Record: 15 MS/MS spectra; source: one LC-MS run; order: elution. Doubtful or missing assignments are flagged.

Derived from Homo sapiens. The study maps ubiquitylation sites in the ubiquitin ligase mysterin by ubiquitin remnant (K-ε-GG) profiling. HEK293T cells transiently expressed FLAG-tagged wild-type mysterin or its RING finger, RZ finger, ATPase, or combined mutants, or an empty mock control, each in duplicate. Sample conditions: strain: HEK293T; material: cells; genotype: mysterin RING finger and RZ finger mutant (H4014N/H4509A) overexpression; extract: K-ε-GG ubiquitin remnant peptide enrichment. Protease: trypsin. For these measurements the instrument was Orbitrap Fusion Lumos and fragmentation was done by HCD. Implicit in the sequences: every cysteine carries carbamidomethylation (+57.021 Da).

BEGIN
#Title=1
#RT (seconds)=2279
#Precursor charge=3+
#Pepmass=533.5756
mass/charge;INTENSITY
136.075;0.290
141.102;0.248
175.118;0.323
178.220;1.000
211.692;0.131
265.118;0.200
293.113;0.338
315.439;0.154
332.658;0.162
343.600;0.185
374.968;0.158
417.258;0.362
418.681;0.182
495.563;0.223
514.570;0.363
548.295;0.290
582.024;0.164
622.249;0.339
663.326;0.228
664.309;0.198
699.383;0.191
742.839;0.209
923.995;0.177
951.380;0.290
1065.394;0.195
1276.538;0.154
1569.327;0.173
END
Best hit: K[GG]IYEDGDDDMKR, fairly high
Error: +0.5 ppm | Intensity explained: 26% | Bond coverage: 5 of 11 | Taxon: Homo sapiens | Order not fixed by the main ion series: K1-I2, Y3-E4, G6-D7, D8-K11
Annotation: 136.075 [imm. Y], 175.118 [y1], 332.658 [y5 2+], 418.681 [y7 2+], 622.249 [y10 2+], 664.309 [y5], 951.380 [y8]

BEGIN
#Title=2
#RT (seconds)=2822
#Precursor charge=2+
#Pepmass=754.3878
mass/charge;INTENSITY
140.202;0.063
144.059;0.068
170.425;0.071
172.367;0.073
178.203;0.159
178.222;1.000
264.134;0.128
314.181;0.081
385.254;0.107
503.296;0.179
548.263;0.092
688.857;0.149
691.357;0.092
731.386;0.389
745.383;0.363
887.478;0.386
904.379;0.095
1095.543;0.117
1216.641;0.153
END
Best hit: QYSK[GG]GVSQMPLR, fairly high
Error: -0.2 ppm | Intensity explained: 41% | Bond coverage: 4 of 11 | Taxon: Homo sapiens | Order not fixed by the main ion series: Q1-Y2, S3-K4, G5-V6, S7-M9, P10-R12
Annotation: 264.134 [a2], 385.254 [y3], 731.386 [y6], 745.383 [p-H2O 2+], 887.478 [y8], 1216.641 [y10]

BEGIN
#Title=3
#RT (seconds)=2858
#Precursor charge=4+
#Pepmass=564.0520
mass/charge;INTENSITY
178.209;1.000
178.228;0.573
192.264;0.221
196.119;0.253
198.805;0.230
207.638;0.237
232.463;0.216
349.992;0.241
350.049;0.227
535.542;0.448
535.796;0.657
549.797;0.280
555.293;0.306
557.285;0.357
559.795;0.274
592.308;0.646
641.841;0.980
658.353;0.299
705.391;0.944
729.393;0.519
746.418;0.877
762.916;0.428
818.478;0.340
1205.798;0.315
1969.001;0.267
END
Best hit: VRVDSTAK[GG]VAEIEHAEKEK, low
Annotation: 535.796 [b9 2+], 559.795 [p-NH3 4+], 592.308 [y10 2+], 641.841 [y11 2+], 658.353 [b6], 729.393 [b7], 762.916 [y12 2+]

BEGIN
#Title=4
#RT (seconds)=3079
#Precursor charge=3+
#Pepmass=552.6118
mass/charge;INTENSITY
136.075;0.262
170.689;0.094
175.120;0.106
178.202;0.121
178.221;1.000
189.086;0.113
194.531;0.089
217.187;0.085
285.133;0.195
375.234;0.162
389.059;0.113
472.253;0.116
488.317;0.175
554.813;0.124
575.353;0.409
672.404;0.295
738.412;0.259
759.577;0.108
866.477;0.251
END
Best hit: ESETTK[GG]GAYSLSIR, high
Error: -1.6 ppm | Intensity explained: 48% | Bond coverage: 7 of 13 | Order not fixed by the main ion series: E1-T5, G7-A8, S12-I13
Annotation: 136.075 [imm. Y], 175.120 [y1], 189.086 [a2], 375.234 [y3], 472.253 [internal-TK[GG]GA], 488.317 [y4], 554.813 [y9 2+], 575.353 [y5], 738.412 [y6], 866.477 [y8]

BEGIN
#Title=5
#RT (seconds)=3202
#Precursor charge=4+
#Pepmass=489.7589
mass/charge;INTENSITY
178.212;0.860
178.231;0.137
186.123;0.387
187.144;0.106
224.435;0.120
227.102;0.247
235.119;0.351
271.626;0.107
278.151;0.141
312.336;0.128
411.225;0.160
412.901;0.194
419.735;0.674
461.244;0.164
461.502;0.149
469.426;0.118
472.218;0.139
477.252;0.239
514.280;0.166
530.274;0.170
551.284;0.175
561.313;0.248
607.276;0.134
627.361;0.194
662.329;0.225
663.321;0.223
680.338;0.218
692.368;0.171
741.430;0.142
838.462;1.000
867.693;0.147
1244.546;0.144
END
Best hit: HPELADK[GG]NVPNLHVMK, fairly high
Error: +0.9 ppm | Intensity explained: 51% | Bond coverage: 7 of 15 | Order not fixed by the main ion series: H1-P2, E3-L4, A5-D6, K7-V9, P10-N11, H13-V14, M15-K16
Annotation: 227.102 [internal-PE], 235.119 [b2], 278.151 [y2], 411.225 [y7-NH3 2+], 419.735 [y7 2+], 472.218 [internal-DK[GG]N], 477.252 [b4], 514.280 [y4], 530.274 [b5-H2O], 561.313 [internal-PNLHV], 627.361 [y5], 663.321 [b6], 838.462 [y7]

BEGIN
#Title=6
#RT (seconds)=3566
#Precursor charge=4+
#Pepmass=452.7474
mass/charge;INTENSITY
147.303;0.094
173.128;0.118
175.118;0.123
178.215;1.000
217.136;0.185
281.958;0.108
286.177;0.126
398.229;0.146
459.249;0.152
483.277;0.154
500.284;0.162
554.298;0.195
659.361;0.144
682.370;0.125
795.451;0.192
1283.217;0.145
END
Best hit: SK[GG]VDEAVAVLQAHQAK, fairly high
Error: +0.9 ppm | Intensity explained: 26% | Bond coverage: 4 of 15 | Order not fixed by the main ion series: S1-V9, H13-K16
Annotation: 398.229 [y7 2+], 483.277 [y4], 554.298 [y5], 682.370 [y6], 795.451 [y7]

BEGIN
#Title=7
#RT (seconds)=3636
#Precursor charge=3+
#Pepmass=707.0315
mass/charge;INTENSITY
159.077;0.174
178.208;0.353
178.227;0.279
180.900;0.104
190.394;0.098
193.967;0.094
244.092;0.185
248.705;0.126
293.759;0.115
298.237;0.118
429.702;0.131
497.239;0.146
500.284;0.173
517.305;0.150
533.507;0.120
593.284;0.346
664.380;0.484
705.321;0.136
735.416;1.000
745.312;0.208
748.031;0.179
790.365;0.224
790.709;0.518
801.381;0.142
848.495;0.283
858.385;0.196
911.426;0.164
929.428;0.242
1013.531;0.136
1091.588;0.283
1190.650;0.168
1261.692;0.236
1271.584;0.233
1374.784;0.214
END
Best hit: TGESQNQLAVDQIAFQK[GG]K, high
Error: +1.0 ppm | Intensity explained: 57% | Bond coverage: 9 of 17 | Taxon: Homo sapiens | Order not fixed by the main ion series: T1-G2, E3-Q7, D11-Q12, Q16-K18
Annotation: 159.077 [b2], 244.092 [internal-DQ], 500.284 [y3-NH3], 517.305 [y3], 664.380 [y4], 735.416 [y5], 745.312 [b7], 848.495 [y6], 858.385 [b8], 911.426 [b9-H2O], 929.428 [b9], 1091.588 [y8], 1190.650 [y9], 1261.692 [y10], 1271.584 [b12], 1374.784 [y11]

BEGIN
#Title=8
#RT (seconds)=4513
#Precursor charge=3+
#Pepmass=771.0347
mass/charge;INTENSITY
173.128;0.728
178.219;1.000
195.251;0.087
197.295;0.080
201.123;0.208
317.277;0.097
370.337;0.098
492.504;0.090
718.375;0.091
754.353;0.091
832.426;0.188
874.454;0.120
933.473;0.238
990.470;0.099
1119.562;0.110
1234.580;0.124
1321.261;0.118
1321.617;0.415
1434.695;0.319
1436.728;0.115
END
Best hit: SIMEDSTILSDWTNSNK[GG]QK, fairly high
Error: +1.1 ppm | Intensity explained: 55% | Bond coverage: 7 of 18 | Taxon: Homo sapiens | Order not fixed by the main ion series: S1-I2, M3-I8, N14-K19
Annotation: 173.128 [a2], 201.123 [b2], 832.426 [y6], 933.473 [y7], 990.470 [b9], 1119.562 [y8], 1234.580 [y9], 1321.617 [y10], 1434.695 [y11]

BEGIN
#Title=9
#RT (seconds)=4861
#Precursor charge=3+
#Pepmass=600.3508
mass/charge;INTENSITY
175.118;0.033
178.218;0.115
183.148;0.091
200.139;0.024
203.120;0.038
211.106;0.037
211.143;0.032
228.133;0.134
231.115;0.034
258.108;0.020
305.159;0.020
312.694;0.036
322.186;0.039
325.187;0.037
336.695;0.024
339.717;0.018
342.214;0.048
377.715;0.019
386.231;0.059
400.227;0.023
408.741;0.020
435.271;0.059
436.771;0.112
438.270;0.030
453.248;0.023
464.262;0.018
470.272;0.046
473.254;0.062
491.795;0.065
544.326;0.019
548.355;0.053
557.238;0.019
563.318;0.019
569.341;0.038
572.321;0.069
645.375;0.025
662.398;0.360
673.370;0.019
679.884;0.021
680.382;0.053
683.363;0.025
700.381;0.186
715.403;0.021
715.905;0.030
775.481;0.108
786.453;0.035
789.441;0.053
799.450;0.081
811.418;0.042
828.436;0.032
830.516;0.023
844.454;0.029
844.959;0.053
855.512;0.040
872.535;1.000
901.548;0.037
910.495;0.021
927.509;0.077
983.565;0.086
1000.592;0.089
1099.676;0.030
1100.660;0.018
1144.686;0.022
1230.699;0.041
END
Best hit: VQK[GG]VMVQPINLIFR, high
Error: +1.0 ppm | Intensity explained: 77% | Bond coverage: 12 of 13 | Taxon: Homo sapiens | Order not fixed by the main ion series: V1-Q2
Annotation: 175.118 [y1], 183.148 [internal-PI-CO], 200.139 [a2], 203.120 [internal-VM-CO], 211.106 [b2-NH3], 211.143 [internal-PI], 228.133 [b2], 231.115 [internal-VM], 305.159 [y2-NH3], 322.186 [y2], 325.187 [internal-VQP], 342.214 [internal-K[GG]V], 400.227 [b6 2+], 435.271 [y3], 436.771 [y7 2+], 438.270 [internal-VQPI], 453.248 [b3-NH3], 464.262 [b7 2+], 470.272 [b3], 473.254 [internal-K[GG]VM], 548.355 [y4], 569.341 [b4], 572.321 [internal-K[GG]VMV], 645.375 [y5-NH3], 662.398 [y5], 700.381 [b5], 775.481 [y6], 786.453 [y12 2+], 799.450 [b6], 855.512 [y7-NH3], 872.535 [y7], 927.509 [b7], 983.565 [y8-NH3], 1000.592 [y8], 1230.699 [y10]

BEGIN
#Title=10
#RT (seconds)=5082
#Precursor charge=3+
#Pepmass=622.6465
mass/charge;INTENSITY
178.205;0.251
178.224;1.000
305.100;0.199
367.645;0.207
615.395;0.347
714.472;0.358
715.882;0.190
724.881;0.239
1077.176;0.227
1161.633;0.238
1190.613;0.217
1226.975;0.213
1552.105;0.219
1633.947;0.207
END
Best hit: [Acetyl]-MMLGTEGGEGFVVK[GG]VR, fairly high
Error: +0.1 ppm | Intensity explained: 38% | Bond coverage: 5 of 15 | Taxon: Homo sapiens | Order not fixed by the main ion series: M1-M2, G4-E6, G7-F11, V13-R16
Annotation: 305.100 [b2], 615.395 [y4], 714.472 [y5], 715.882 [y13-H2O 2+], 724.881 [y13 2+], 1161.633 [y10]

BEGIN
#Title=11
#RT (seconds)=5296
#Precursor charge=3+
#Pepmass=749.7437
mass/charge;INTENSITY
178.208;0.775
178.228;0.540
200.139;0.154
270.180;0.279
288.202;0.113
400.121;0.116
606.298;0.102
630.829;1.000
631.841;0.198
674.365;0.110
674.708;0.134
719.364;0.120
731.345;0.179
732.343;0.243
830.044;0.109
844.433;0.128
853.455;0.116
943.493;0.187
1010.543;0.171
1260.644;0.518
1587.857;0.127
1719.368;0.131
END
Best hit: GVLLMLFGGVPK[GG]TTGEGTSLR, low
Annotation: 270.180 [b3], 288.202 [y2], 630.829 [y11 2+], 719.364 [y7], 1260.644 [y11]

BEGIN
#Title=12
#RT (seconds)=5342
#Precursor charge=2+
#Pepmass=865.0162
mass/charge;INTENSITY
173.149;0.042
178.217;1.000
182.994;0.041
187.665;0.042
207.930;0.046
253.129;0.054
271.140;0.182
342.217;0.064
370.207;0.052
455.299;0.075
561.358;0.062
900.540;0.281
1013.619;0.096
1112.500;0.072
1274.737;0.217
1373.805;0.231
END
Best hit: LK[GG]VNFLPEIITLSK, fairly high
Error: -0.4 ppm | Intensity explained: 38% | Bond coverage: 5 of 13 | Taxon: Homo sapiens | Order not fixed by the main ion series: L1-K2, N4-F5, P7-I9, I10-K14
Annotation: 455.299 [b3], 561.358 [y5], 900.540 [y8], 1013.619 [y9], 1274.737 [y11], 1373.805 [y12]

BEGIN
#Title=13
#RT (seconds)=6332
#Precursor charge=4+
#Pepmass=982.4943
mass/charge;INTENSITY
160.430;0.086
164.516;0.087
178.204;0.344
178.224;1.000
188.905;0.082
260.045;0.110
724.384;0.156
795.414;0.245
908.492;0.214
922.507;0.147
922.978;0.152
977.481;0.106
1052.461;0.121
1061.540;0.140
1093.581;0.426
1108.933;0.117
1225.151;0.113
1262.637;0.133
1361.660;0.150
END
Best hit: IPYSEPMPLSFEEKPVYIQDLDEIGQLAFK[GG]GMK, low
Annotation: 724.384 [y5], 795.414 [y6], 908.492 [y7], 922.978 [b16 2+], 1093.581 [y9], 1262.637 [b11]

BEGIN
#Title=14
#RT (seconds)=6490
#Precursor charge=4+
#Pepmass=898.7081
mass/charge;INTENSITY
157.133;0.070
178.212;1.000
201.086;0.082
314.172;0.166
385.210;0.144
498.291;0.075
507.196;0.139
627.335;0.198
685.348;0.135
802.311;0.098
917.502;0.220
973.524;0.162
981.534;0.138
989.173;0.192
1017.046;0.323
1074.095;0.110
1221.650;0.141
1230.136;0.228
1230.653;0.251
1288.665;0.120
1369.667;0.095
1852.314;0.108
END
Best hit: ALEALEPMYDPDTLAQDANAAQQELK[GG]LLLHR, fairly high
Error: -0.2 ppm | Intensity explained: 47% | Bond coverage: 8 of 30 | Taxon: Homo sapiens | Order not fixed by the main ion series: A1-E3, P7-D10, P11-L14, D17-R31
Annotation: 157.133 [a2], 201.086 [internal-EA], 314.172 [b3], 385.210 [b4], 498.291 [b5], 627.335 [b6], 917.502 [y15 2+], 981.534 [y16 2+], 989.173 [y25 3+], 1017.046 [y17 2+], 1221.650 [y21-NH3 2+], 1230.136 [y21 2+]

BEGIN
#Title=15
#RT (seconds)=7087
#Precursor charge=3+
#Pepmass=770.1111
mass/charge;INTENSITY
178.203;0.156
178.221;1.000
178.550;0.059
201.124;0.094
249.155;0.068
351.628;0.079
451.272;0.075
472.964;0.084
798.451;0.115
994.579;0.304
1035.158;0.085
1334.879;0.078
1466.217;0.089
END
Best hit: SLVQHILSLVSHPVLSFLYR, low
Annotation: 201.124 [b2], 451.272 [y3], 798.451 [y6], 994.579 [y8]